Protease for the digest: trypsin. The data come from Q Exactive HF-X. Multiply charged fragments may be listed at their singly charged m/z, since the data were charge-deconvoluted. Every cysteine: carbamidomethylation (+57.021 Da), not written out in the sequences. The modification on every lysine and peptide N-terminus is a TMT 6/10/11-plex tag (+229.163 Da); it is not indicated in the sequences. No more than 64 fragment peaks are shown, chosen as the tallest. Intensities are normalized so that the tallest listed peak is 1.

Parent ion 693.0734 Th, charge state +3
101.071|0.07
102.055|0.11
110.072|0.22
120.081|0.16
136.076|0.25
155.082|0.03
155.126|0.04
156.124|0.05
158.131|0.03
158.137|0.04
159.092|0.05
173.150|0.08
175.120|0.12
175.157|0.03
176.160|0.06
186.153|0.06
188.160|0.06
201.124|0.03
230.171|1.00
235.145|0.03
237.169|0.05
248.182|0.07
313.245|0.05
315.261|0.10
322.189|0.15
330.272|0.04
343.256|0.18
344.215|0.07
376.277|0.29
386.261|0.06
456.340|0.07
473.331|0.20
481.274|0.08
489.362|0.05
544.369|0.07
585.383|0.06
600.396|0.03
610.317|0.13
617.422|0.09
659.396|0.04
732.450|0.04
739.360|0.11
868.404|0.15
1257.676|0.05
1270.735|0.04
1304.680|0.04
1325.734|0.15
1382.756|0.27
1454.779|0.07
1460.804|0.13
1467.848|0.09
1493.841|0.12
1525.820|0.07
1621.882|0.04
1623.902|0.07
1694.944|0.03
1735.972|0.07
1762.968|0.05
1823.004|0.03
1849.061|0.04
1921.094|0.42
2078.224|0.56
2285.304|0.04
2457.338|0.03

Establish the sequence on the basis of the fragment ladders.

Charge 3+ and m/z 693.0734 put the neutral mass of the precursor at 2076.198 Da.

Take water plus a proton (19.018) as the start and read the y series from the C-terminus:
y1 376.277: +357.259 = K(+229.16)
y2 489.362: +113.085 = L/I
y3 617.422: +128.060 = Q
y4 732.450: +115.028 = D
y? 1621.882: +889.432 = a gap, not read here
From: last y ion; to: whole peptide (MH+); difference: 455.32 = possibly L/I + L/I, after taking off the terminal +229.16

b series | from N-terminus | start H+ (1.007):
b1 343.256: +342.249 = L/I with the terminal +229.16
b2 456.340: +113.084 = L/I
b3 585.383: +129.043 = E
b? 1460.804: +875.421 = a gap, not read here
(MH+ - H2O) less the final b ion: 598.39 = a gap, not read here

Across the two ladders, b 585.383 to the complement of y 732.450: 760.38 = a gap, not read here

Result: LLE(760.38 Da)DQLK, incomplete where a mass is shown. Leu and Ile weigh the same, so both are written L.

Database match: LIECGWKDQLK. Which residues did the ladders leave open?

- C(cam)GWK(tmt): calculated 760.389, observed 760.38
Whole peptide: calculated 2076.201 Da, measured 2076.198.

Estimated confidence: 0.99
Labelled peaks: 376.277 y1+ +K, 489.362 y2+ +L, 617.422 y3+ +Q, 732.450 y4+ +D, 1621.882 y9+, 343.256 b1+ +L, 456.340 b2+ +I, 585.383 b3+ +E, 1460.804 b8+, 600.396 y3-NH3+, 315.261 a1+, 101.071 imm. Q, 102.055 imm. E, 159.092 imm. W, 230.171 intact tag